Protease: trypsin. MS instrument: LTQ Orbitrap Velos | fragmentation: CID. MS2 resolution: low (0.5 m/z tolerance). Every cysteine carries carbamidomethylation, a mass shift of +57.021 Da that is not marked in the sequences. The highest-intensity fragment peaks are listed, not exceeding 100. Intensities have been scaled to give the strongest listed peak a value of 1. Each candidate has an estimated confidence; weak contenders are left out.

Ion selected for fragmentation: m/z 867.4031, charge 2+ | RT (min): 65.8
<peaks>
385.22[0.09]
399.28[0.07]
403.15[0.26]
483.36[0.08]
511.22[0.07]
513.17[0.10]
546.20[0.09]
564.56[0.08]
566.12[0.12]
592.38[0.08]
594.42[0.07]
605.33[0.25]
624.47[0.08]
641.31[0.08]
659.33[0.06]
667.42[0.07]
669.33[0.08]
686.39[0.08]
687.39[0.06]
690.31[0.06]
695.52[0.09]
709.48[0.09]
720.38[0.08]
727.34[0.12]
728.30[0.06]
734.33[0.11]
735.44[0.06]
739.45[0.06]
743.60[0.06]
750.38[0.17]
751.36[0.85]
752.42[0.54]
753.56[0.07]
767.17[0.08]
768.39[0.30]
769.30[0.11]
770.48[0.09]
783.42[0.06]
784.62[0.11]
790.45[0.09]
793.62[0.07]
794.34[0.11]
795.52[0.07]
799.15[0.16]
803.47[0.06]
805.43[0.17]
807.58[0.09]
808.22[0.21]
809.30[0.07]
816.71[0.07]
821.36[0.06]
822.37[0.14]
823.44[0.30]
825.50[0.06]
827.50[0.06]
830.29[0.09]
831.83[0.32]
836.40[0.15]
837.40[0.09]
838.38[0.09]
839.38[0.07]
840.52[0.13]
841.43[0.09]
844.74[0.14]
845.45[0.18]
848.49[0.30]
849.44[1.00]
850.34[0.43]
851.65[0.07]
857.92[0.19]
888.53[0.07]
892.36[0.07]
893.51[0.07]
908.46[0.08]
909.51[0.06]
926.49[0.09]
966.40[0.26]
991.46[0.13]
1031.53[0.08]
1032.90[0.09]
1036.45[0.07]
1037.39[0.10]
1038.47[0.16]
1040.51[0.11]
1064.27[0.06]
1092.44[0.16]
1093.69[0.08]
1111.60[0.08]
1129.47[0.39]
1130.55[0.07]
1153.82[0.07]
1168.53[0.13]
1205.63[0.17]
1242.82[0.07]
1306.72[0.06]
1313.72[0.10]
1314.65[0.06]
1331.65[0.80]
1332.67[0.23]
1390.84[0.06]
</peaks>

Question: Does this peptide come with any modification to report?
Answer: No reportable modification.

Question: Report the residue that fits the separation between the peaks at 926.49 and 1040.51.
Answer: The gap comes to 114.02. The residue that fits is asparagine (N), residue mass 114.04.

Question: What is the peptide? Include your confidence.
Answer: {"SKFEIYGTNQYPDAT": "near certain, 99%"}

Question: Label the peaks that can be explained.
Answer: y4 at 403.15 | y5 at 566.12 | y9 at 966.40 | y10 at 1129.47 | b5 at 605.33 | b6 at 768.39 | b7 at 825.50 | b8 at 926.49 | b9 at 1040.51 | b10 at 1168.53 | b11 at 1331.65 | y8-NH3 at 892.36 | b6-H2O at 750.38 | b6-NH3 at 751.36 | b8-H2O at 908.46 | b6 13C at 769.30 | y10 13C at 1130.55 | b11 13C at 1332.67

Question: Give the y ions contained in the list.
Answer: y4, y5, y9 and y10.

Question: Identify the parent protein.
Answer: Dipeptidyl-peptidase (MXAN_3774, Q1D5W7), residues 552 to 566.